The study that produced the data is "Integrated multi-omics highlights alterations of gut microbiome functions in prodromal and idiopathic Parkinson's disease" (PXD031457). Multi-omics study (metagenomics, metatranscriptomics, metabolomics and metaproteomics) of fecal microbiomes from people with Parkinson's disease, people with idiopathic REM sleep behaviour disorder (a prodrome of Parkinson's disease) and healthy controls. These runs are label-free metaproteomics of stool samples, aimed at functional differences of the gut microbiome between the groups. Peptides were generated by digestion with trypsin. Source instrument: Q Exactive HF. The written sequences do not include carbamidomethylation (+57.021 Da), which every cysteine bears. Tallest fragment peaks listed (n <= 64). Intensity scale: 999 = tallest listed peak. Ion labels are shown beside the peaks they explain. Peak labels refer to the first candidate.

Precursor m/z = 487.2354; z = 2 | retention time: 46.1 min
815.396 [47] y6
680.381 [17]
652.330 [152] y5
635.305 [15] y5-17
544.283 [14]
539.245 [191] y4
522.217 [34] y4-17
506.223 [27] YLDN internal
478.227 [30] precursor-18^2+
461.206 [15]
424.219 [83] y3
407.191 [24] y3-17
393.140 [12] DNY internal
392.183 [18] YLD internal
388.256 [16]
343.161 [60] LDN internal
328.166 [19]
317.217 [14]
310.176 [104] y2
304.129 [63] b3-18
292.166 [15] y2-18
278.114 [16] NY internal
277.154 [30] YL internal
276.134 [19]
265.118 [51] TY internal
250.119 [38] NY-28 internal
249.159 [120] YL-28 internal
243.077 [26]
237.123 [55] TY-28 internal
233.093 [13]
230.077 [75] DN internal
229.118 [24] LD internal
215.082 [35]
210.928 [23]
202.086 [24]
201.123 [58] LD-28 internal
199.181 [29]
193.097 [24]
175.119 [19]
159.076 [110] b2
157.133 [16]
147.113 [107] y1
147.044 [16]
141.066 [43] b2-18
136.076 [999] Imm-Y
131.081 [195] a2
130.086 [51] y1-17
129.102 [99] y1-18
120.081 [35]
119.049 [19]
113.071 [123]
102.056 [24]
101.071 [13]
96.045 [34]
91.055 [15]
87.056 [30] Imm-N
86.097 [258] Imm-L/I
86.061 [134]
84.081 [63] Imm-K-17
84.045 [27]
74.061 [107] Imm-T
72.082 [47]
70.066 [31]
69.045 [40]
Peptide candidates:
* GTYLDNYK (99%)
Modified residues: none
Elemental formula: C44H64N10O15
Error: +1.0 ppm
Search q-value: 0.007
Precursor neutral mass: 972.456 Da